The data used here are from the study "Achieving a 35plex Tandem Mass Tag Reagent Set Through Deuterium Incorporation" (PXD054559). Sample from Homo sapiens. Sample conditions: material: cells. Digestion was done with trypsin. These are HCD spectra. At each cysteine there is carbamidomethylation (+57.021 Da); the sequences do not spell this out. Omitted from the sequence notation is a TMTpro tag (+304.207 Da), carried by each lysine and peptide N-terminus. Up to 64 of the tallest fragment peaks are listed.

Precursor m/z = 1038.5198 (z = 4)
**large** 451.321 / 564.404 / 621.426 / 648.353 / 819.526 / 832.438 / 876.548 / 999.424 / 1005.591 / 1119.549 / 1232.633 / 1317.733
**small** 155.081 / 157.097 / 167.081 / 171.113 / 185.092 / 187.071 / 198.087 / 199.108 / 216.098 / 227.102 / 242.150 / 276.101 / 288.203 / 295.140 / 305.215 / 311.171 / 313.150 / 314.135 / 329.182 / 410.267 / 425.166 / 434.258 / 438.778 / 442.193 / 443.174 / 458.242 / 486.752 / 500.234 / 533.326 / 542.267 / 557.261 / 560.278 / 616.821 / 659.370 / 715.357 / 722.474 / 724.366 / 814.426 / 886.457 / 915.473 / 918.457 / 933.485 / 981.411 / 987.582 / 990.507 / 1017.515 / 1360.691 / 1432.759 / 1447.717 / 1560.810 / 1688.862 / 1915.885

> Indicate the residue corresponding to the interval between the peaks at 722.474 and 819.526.
That is a gap of 97.052, so it matches proline (P) (residue mass 97.053).

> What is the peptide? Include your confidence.
EVDPSTGELQSLQM[Oxidation]PESEGPSSLDPSQEGPTGLK (confidence 99%)

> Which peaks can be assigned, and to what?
{"y1": 451.321, "y2": 564.404, "y3": 621.426, "y4": 722.474, "y5": 819.526, "y5^2": 410.267, "y6": 876.548, "y6^2": 438.778, "y7": 1005.591, "y10": 1317.733, "y10^2": 659.370, "y11": 1432.759, "b1": 434.258, "b2": 533.326, "b3": 648.353, "b5": 832.438, "b6": 933.485, "b7": 990.507, "b8": 1119.549, "b9": 1232.633, "b10": 1360.691, "b11": 1447.717, "b12": 1560.810, "b13": 1688.862, "y7-H2O": 987.582, "b5-H2O": 814.426, "b6-H2O": 915.473, "int(GP)": 155.081, "int(PS-CO)": 157.097, "int(PS-H2O)": 167.081, "int(GL)": 171.113, "int(PS)": 185.092, "int(GE)": 187.071, "int(QS-H2O)": 198.087, "int(PT)": 199.108, "int(QS)": 216.098, "int(PE)": 227.102, "int(LQ)": 242.150, "int(QM[Oxidation])": 276.101, "int(PSQ-H2O)": 295.140, "int(LQS-H2O)": 311.171, "int(PSQ)": 313.150, "int(PES)": 314.135, "int(LQS)": 329.182, "int(PSQE)": 442.193, "int(PSSLD)": 500.234, "tag ion": 305.215}

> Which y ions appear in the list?
y1, y2, y3, y4, y5, y6, y7, y10 and y11.